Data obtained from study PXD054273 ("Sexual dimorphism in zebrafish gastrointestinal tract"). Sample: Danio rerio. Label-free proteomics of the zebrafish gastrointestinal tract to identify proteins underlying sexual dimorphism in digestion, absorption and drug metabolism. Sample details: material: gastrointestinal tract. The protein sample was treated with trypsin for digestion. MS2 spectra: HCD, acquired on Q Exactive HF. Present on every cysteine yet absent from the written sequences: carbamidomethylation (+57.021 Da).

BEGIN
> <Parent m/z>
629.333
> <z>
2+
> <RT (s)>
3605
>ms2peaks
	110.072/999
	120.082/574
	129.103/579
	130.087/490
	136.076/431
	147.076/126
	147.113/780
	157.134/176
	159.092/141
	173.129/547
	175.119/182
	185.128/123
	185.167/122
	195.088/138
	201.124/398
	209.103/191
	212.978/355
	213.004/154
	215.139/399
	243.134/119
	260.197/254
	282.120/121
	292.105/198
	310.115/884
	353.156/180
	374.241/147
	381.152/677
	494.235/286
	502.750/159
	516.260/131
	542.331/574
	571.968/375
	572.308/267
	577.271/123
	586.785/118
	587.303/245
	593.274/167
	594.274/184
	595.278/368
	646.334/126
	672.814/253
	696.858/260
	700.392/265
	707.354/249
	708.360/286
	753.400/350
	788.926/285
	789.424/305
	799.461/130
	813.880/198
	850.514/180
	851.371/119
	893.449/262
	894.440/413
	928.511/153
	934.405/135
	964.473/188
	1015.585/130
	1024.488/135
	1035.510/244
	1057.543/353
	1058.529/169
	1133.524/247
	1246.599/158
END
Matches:
1. TVEEVIAHFGR (99%)
Share of listed intensity explained: 22% | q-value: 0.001 | Species: Danio rerio
Marked peaks: 110.072 imm. H, 120.082 imm. F, 173.129 a2+, 175.119 y1+, 201.124 b2+, 516.260 y4+, 587.303 y5+, 700.392 y6+, 799.461 y7+, 928.511 y8+, 1057.543 y9+